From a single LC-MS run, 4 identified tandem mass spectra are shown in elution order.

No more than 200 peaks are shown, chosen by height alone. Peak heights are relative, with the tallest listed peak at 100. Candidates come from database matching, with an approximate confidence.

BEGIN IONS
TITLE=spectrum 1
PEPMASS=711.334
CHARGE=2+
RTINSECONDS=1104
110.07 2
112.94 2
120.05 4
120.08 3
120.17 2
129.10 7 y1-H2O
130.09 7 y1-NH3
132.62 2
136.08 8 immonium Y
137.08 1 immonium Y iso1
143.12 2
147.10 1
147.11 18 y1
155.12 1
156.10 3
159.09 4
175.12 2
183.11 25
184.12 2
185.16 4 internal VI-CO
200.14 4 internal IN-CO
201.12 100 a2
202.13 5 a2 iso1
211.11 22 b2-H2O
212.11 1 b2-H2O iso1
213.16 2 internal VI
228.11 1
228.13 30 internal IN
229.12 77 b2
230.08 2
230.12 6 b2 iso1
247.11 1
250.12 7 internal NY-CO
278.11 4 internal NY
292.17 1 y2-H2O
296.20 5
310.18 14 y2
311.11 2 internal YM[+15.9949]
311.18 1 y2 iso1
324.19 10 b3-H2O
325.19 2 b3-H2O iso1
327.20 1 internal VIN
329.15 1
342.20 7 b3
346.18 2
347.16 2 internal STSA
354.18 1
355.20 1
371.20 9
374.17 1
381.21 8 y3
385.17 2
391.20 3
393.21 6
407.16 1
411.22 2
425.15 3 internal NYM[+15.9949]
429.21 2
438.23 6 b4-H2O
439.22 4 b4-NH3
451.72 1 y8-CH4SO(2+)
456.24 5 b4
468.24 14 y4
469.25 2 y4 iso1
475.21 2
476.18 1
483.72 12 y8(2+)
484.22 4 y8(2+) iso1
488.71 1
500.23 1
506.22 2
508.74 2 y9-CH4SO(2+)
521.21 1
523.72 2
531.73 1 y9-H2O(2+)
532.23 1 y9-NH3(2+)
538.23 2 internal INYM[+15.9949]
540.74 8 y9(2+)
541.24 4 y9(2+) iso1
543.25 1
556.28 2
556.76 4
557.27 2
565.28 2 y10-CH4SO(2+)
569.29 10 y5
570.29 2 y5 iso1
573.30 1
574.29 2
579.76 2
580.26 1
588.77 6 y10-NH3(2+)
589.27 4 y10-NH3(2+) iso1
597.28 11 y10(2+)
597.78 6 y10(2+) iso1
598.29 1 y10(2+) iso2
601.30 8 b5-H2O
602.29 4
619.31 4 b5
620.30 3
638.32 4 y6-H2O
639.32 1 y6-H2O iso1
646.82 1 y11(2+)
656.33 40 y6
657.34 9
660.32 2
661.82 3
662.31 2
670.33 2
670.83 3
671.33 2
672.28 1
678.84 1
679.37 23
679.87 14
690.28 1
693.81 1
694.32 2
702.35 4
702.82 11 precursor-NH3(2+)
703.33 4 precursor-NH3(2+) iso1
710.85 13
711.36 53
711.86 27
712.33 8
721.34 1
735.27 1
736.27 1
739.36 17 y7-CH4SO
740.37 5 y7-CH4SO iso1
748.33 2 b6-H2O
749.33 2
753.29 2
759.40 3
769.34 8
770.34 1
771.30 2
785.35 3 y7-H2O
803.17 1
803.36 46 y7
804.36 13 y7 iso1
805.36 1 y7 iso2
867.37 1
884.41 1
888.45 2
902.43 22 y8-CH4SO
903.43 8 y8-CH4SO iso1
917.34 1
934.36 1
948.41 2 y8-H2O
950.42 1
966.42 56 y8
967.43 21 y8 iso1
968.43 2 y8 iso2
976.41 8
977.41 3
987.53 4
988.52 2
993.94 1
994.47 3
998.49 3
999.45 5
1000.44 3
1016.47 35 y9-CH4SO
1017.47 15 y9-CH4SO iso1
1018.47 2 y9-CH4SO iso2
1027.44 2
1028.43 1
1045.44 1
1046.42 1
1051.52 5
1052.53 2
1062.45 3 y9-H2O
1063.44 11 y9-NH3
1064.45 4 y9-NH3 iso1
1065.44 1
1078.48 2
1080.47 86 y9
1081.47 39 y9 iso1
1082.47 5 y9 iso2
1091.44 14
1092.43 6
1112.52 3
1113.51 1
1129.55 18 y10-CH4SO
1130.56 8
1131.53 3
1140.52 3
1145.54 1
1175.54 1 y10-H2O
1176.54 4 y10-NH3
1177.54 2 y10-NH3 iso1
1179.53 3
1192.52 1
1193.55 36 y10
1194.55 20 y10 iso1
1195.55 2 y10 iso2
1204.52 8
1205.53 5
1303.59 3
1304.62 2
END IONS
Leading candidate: EVINYM[+15.9949]STSAYK - 0.99
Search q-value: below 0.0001
Likely interfering peptide: FSTLDRDQDTWPEHC[+57.0215]AR, 3+, precursor 711.98. Ions: 175.12 -> y1, 543.25 -> y4, 769.34 -> y6, 1078.48 -> b9, 1179.53 -> b10

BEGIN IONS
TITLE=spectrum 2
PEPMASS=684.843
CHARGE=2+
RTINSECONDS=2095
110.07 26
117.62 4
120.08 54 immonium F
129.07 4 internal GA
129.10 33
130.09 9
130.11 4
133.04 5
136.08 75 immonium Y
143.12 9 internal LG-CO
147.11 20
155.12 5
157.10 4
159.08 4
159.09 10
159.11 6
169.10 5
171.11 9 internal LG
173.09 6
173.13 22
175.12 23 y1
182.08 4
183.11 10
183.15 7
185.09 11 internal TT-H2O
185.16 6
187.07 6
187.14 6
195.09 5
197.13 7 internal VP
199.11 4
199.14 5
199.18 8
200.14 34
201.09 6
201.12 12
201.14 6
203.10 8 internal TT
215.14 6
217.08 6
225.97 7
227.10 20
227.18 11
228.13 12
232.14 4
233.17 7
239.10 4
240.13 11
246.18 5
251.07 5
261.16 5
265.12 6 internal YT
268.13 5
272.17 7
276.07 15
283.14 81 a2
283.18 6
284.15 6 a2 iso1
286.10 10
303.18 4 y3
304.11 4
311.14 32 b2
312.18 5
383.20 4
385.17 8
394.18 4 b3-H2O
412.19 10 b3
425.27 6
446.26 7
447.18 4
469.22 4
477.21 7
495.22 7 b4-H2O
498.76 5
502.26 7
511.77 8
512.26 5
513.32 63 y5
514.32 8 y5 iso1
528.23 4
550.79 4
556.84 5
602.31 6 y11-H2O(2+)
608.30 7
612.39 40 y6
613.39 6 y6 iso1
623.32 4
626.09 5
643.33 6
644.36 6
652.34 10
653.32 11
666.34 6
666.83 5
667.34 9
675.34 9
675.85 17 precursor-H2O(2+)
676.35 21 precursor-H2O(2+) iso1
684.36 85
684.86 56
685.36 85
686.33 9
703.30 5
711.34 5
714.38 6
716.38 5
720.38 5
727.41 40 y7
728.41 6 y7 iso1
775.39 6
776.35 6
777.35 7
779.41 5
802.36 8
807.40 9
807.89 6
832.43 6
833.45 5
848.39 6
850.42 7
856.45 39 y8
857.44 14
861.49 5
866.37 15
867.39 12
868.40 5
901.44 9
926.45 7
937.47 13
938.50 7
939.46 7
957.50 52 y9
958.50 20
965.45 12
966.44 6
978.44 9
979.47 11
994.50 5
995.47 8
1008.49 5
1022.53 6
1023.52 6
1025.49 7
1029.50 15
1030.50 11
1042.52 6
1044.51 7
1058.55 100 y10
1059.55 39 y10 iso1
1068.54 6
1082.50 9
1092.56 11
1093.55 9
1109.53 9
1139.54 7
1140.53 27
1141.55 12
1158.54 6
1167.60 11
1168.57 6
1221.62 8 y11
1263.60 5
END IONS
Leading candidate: FYTTEDVPLGAR - 0.99
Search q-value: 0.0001

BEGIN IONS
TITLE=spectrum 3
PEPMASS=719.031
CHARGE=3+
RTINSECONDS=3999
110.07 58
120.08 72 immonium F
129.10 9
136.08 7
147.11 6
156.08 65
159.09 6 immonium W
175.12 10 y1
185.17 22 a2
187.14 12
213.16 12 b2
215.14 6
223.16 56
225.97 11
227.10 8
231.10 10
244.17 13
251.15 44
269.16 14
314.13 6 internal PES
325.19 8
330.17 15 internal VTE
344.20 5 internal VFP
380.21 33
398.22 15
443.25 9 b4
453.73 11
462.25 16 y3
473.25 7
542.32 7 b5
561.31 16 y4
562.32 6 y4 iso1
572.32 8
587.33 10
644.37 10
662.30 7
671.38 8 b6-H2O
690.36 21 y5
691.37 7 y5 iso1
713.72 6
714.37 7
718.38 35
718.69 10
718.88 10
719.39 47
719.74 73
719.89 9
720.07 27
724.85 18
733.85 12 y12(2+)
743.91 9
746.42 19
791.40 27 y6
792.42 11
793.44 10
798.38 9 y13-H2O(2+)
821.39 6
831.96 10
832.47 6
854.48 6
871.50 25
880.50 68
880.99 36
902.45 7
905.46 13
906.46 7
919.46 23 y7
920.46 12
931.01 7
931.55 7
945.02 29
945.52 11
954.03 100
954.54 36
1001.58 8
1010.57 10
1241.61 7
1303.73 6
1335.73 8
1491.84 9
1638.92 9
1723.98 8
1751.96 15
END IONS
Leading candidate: LVTEVFPESSFQTEVWTR - 0.99
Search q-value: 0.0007

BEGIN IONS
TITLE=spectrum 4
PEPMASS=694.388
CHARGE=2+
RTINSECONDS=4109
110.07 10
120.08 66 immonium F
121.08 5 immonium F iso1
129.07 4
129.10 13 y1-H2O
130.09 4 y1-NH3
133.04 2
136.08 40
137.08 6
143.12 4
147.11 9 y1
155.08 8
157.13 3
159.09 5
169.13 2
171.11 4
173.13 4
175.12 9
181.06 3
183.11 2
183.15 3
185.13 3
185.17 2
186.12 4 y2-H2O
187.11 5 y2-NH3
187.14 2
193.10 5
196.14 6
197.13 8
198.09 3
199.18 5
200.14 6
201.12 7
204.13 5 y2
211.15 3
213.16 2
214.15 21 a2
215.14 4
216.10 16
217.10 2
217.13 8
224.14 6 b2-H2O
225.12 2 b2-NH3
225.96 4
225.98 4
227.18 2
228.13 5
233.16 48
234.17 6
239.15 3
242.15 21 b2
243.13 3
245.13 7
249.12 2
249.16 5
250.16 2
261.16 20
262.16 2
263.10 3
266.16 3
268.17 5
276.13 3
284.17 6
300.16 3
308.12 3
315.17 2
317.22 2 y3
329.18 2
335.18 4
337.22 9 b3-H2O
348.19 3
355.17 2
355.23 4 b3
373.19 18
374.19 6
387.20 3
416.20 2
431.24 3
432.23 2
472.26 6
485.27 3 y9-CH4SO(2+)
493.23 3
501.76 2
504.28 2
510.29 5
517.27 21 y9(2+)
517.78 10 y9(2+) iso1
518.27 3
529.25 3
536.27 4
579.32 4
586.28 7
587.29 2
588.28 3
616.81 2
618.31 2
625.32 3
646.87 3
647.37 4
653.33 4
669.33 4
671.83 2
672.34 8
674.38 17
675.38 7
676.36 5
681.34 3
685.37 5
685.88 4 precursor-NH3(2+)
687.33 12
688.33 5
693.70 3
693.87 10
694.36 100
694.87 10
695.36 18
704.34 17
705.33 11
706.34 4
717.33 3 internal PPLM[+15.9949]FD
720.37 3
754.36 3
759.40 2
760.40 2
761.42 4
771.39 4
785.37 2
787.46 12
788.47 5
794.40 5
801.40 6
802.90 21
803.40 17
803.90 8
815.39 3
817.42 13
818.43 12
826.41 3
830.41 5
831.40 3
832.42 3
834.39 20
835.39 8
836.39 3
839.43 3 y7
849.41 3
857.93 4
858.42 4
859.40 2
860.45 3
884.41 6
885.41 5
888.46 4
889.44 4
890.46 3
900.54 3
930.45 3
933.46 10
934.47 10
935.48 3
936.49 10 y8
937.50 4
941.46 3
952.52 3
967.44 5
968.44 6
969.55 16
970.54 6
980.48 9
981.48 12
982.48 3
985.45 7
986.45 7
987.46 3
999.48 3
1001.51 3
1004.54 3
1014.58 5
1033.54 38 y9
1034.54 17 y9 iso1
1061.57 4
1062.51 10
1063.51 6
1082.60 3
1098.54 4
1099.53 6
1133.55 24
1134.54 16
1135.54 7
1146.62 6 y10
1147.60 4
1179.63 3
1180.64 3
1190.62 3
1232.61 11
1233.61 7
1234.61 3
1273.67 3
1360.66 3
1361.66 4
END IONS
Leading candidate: QILPPLM[+15.9949]FDIGK - 0.99
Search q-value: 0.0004

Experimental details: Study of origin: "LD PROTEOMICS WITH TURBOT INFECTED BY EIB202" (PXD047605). The sample is from Scophthalmus maximus. The sample: material: liver lipid droplets; time: 48 hours post-injection; treatment: PBS injection (control). Protease: trypsin. Recorded with HCD fragmentation (instrument: Q Exactive HF).